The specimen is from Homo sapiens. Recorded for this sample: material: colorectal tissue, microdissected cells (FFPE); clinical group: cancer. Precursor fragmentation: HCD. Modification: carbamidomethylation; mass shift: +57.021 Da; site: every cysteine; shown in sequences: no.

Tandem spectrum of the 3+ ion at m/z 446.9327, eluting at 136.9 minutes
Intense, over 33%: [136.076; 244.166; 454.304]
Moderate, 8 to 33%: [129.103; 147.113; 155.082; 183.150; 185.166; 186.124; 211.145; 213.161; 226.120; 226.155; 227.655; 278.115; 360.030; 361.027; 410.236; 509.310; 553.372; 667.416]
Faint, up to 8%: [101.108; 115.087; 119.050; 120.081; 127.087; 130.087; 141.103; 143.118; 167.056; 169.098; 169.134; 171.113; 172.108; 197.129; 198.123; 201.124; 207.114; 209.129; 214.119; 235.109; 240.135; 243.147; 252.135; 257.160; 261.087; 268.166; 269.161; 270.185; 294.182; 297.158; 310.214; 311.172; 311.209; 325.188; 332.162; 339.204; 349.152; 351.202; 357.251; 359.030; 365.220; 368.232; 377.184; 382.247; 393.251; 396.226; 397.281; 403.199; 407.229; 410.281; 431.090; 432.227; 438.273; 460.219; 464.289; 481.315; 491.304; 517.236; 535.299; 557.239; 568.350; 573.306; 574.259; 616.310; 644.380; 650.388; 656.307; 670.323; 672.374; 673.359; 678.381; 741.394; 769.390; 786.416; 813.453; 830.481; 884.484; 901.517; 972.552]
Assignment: VLGPAAYNVPLPK
Probability correct: 99%
Modified residues: none
Theoretical neutral mass: 1337.7707 Da
Share of listed intensity explained: 80%
Bond coverage: 11 of 12
Matched peaks:
  147.11 y1
  244.17 y2
  357.25 y3
  454.30 y4
  227.66 y4++
  553.37 y5
  667.42 y6
  830.48 y7
  901.52 y8
  972.55 y9
  213.16 b2
  270.19 b3
  438.27 b5
  509.31 b6
  672.37 b7
  786.42 b8
  129.10 y1-H2O
  130.09 y1-NH3
  226.16 y2-H2O
  650.39 y6-NH3
  813.45 y7-NH3
  407.23 y7-NH3++
  884.48 y8-NH3
  491.30 b6-H2O
  769.39 b8-NH3
  185.17 a2
  410.28 a5
  481.32 a6
  644.38 a7
  127.09 int. GP-CO
  141.10 int. PA-CO
  143.12 int. LG-CO
  155.08 int. GP
  169.10 int. PA
  169.13 int. VP-CO
  171.11 int. LG
  183.15 int. PL-CO
  186.12 int. NV-CO
  197.13 int. VP
  207.11 int. AY-CO
  211.15 int. PL
  214.12 int. NV
  226.12 int. GPA
  235.11 int. AY
  240.14 int. PAA
  268.17 int. LGP
  278.12 int. YN
  297.16 int. GPAA
  310.21 int. VPL
  311.17 int. NVP
  339.20 int. LGPA
  349.15 int. AYN
  377.18 int. YNV
  403.20 int. PAAY
  616.31 int. PAAYNV
  101.11 immonium K
  136.08 immonium Y